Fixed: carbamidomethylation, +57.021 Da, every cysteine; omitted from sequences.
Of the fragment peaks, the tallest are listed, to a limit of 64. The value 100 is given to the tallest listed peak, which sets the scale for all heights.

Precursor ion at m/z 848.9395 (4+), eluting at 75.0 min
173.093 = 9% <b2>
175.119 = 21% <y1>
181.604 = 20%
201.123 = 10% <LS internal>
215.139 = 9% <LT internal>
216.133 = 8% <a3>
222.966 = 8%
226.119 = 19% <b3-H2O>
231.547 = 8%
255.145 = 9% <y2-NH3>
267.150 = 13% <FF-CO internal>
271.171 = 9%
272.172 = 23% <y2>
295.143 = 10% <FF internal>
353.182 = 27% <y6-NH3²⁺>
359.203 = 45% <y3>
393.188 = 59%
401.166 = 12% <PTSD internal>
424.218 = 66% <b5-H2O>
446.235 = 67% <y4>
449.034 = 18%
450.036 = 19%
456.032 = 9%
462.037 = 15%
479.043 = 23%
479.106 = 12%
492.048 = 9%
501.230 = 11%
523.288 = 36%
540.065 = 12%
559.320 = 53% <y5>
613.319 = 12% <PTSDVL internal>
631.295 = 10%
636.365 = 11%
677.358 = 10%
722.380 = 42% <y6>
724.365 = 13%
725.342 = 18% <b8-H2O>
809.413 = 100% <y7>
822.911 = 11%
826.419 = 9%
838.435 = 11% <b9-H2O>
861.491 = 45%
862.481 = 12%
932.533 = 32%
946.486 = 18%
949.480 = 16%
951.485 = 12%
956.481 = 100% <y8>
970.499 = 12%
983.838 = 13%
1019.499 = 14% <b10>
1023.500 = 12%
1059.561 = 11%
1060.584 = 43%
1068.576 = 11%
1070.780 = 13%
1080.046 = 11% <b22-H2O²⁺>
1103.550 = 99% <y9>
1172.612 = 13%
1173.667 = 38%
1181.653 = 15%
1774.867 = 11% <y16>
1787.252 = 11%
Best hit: ATAPTSDVLYVALTSKPDGTSTLFFSYLSSPR
Match probability: 90%
Lower-ranked matches: none
Chemical formula: C154H238N36O50; Intensity explained: 55%; Bond coverage: 12 of 31; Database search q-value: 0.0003; Order not fixed by the main ion series: A1-T2, A3-Y10, V11-K16, P17-L23

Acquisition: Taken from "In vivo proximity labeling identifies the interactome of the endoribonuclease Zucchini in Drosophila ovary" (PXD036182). In terms of species, the sample is from Drosophila melanogaster. Conditions of this sample: material: ovary; extract: streptavidin-enriched biotinylated peptides. Digestion was done with trypsin. Fragmentation by HCD; spectra measured on Orbitrap Eclipse.